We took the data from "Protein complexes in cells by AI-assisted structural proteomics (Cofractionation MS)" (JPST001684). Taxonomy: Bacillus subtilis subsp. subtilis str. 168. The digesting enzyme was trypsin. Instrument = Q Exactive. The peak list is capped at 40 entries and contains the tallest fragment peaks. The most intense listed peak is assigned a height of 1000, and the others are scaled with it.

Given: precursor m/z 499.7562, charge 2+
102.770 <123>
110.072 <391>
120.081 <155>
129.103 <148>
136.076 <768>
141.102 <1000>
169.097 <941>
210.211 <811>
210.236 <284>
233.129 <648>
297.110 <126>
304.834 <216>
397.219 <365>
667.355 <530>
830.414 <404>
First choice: APYGGGVHGAL
Assignment confidence: 0.90
Mods: none | Chemical formula: C45H67N13O13 | Calculated monoisotopic mass: 997.4981 Da | Mass error: -0.3 ppm | Intensity explained: 64% | Bond coverage: 3 of 10 | From protein: 2-oxoisovalerate dehydrogenase subunit beta (bfmBAB, P37941) | Protein's organism: Bacillus subtilis | Neutral mass: 997.498 Da
Peak labels:
- 110.072: imm H
- 136.076: imm Y
- 141.102: a2
- 169.097: b2
- 397.219: y4
- 667.355: y8
- 830.414: y9